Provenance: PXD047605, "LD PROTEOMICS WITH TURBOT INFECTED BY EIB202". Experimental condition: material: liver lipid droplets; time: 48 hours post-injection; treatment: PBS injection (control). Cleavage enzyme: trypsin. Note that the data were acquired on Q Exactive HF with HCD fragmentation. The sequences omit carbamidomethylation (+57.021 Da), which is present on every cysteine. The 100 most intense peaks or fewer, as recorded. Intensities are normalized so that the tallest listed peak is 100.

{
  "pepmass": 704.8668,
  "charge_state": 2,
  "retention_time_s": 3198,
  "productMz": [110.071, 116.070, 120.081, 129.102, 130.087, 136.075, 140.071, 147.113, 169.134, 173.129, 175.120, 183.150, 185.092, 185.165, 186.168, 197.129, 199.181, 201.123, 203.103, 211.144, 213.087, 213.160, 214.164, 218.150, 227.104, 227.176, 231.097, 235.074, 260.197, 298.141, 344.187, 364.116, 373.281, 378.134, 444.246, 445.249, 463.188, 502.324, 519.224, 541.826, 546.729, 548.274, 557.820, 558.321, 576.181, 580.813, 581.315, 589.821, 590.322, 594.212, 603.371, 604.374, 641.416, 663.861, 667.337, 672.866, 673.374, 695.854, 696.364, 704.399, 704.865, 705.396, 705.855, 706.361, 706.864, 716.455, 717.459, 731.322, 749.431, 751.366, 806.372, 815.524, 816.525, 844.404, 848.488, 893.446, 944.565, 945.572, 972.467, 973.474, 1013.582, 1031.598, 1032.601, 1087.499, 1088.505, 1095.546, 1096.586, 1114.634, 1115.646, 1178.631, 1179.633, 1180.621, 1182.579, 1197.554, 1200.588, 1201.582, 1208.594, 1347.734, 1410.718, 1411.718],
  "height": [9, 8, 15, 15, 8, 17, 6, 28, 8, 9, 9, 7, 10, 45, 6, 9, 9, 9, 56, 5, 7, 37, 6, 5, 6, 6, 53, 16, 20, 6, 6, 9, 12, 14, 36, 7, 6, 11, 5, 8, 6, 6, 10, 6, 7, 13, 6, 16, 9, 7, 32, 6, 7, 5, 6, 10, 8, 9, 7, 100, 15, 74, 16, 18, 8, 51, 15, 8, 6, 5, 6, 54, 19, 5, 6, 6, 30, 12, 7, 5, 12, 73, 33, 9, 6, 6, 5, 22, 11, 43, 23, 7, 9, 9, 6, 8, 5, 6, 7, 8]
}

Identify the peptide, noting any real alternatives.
{"TEM(+15.99)SEVLTEILK": "very strong, 99%"}

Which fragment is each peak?
129.102 y(1)-H2O | 130.087 y(1)-NH3 | 147.113 y(1) | 199.181 int(IL-CO) | 203.103 a(2) | 213.087 b(2)-H2O | 227.176 int(IL) | 231.097 b(2) | 235.074 int(M(+15.99)S) | 260.197 y(2) | 364.116 int(EM(+15.99)S) | 373.281 y(3) | 378.134 b(3) | 463.188 int(M(+15.99)SEV) | 502.324 y(4) | 557.820 y(10)-CH4SO²⁺ | 558.321 y(10)-CH4SO²⁺ 13C | 580.813 y(10)-H2O²⁺ | 581.315 y(10)-H2O²⁺ 13C | 589.821 y(10)²⁺ | 590.322 y(10)²⁺ 13C | 594.212 b(5) | 603.371 y(5) | 604.374 y(5) 13C | 672.866 parent-CH4SO²⁺ | 673.374 parent-CH4SO²⁺ 13C | 695.854 parent-H2O²⁺ | 704.865 parent²⁺ | 716.455 y(6) | 717.459 y(6) 13C | 815.524 y(7) | 816.525 y(7) 13C | 944.565 y(8) | 945.572 y(8) 13C | 1013.582 y(9)-H2O | 1031.598 y(9) | 1032.601 y(9) 13C | 1114.634 y(10)-CH4SO | 1115.646 y(10)-CH4SO 13C | 1178.631 y(10) | 1179.633 y(10) 13C
Probably mixed in: IVLSTDAPILDQINAM(+15.99)HSR [z=3] - 175.120 y(1) | 213.160 b(2) | 731.322 y(6) | 844.404 y(7) | 972.467 y(8) | 1087.499 y(9) | 1410.718 y(12)